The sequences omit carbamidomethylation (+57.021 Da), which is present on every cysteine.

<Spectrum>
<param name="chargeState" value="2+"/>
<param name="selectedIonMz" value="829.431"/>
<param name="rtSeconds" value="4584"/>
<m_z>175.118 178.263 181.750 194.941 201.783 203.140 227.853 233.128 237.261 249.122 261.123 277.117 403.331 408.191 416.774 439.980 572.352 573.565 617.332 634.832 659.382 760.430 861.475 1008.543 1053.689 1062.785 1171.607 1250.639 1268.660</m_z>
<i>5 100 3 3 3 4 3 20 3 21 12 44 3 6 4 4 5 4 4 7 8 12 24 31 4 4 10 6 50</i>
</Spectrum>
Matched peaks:
y1 175.118
y5 572.352
y6 659.382
y7 760.430
y8 861.475
y9 1008.543
y10 1171.607
y11 1268.660
y11^2+ 634.832
b2 277.117
y11-18 1250.639
a2 249.122
PY-28 internal 233.128
PY internal 261.123
PYF internal 408.191
Rank 1: FEIPYFTTSGIQVR - 0.99
Formula: C78H116N18O22
Theoretical neutral mass: 1656.8512 Da
Intensity explained: 64%
Bonds covered: 9 of 13
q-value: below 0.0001
Stretches of unproven order: F1-E2, G10-V13

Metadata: Sample conditions: organism: Papio (baboon). Proteins were proteolysed with trypsin. MS/MS on Orbitrap Fusion Lumos, fragmentation by HCD.